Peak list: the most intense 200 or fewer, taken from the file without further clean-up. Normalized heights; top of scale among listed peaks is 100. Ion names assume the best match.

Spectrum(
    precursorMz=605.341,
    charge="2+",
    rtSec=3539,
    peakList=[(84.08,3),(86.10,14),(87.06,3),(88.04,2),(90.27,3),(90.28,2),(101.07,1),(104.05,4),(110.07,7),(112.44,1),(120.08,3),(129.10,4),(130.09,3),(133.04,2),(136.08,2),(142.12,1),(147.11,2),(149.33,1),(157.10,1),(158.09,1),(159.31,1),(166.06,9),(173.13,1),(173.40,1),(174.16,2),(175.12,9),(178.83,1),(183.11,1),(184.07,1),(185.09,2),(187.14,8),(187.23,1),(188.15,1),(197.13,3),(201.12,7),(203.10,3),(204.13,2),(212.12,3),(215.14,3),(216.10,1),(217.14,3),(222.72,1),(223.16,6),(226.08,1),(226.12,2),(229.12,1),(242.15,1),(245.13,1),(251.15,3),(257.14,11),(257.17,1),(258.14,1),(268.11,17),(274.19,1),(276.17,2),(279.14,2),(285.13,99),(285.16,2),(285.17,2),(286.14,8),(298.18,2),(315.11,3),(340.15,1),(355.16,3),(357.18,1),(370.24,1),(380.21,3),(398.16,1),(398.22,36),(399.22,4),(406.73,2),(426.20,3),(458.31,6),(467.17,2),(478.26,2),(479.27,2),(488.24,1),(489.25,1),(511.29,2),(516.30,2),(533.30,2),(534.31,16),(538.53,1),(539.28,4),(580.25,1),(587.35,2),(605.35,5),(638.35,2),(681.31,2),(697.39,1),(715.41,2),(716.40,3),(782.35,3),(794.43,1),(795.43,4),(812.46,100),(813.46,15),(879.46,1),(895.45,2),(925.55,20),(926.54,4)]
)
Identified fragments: 175.12 is y1+ +R, 274.19 is y2+ +V, 458.31 is y4+ +AL, 587.35 is y5+ +E, 715.41 is y6+ +Q, 812.46 is y7+ +P, 406.73 is y7++, 925.55 is y8+ +I, 285.13 is b2+ +FH, 398.22 is b3+ +I, 158.09 is y1-NH3+, 285.17 is y5-H2O++, 697.39 is y6-H2O+, 795.43 is y7-NH3+, 380.21 is b3-H2O+, 257.14 is a2+, 223.16 is internal HI-CO, 226.12 is internal PQ, 251.15 is internal HI, 355.16 is internal PQE, 426.20 is internal PQEA, 539.28 is internal PQEAL, 638.35 is internal PQEALV, 86.10 is Imm-L/I, 101.07 is Imm-Q, 110.07 is Imm-H, 120.08 is Imm-F, 258.14 is a2+ isotope, 286.14 is b2+ isotope, 399.22 is b3+ isotope, 813.46 is y7+ isotope
Interpretation: FHIPQEALVR (0.99)
Modifications: none | Monoisotopic mass: 1208.6666 Da | Cleavages seen: 7 of 9 | Observed mass: 1208.667 Da

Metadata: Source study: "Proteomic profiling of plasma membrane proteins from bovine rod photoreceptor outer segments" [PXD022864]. Organisms in this study: Bos taurus and Mus musculus. Sample details: material: retina serial section; section number: 2. Protease: trypsin. Measured on Q Exactive HF (HCD).